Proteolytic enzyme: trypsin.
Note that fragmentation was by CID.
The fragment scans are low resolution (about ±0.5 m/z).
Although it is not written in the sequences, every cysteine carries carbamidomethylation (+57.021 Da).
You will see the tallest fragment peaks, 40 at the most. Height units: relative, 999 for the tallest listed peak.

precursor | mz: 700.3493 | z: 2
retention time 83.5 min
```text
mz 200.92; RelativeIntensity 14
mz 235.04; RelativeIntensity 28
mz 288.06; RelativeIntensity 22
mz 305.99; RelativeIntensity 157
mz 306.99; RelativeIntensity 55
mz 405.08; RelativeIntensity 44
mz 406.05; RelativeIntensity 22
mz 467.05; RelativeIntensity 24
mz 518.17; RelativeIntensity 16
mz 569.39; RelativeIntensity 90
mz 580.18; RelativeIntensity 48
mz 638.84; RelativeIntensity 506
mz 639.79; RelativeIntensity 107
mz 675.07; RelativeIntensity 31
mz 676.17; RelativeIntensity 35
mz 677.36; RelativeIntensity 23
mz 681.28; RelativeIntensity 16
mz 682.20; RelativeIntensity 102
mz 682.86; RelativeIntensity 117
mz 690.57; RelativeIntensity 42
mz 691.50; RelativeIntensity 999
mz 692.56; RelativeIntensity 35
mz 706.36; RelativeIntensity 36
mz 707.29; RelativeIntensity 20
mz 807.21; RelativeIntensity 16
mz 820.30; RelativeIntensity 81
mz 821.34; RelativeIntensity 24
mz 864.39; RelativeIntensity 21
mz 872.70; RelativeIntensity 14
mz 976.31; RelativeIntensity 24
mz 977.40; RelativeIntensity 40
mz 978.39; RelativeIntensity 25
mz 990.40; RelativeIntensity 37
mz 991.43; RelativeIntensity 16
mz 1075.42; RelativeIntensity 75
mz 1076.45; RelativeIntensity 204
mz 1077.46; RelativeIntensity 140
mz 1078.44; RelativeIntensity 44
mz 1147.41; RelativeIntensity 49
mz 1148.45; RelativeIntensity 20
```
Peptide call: DFFGINPISN(+0.98)FK [65%]
Fragment ions: y6 = 706.36 | y7 = 820.30 | y9 = 990.40 | y10++ = 569.39 | b4 = 467.05 | b5 = 580.18 | b6-H2O = 676.17 | a2 = 235.04 | precursor-H2O++ = 691.50 | y6 iso1 = 707.29 | y7 iso1 = 821.34